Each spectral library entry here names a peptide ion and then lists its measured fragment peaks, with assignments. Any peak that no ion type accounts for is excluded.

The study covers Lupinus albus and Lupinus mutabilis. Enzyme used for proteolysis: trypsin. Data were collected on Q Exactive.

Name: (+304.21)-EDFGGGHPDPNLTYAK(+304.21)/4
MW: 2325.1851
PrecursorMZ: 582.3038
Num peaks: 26
136.078 950 immonium Y
212.104 144 internal PN
235.109 47 internal YA
237.126 104 internal TY-CO
261.683 43 y2^2
265.120 24 internal TY
305.212 139 intact tag
325.188 41 internal PNL
424.185 90 internal PDPN
434.256 127 b1
451.319 839 y1
502.743 159 b7^2
522.356 607 y2
549.282 306 b2
608.781 733 b9^2
657.307 95 b10^2
685.419 344 y3
714.329 999 b11^2
770.871 225 b12^2
786.466 59 y4
812.388 400 b13-H2O^2
839.423 93 a6
867.420 213 b6
976.482 106 a7
1004.471 285 b7
1216.550 127 b9
Match confidence: 99%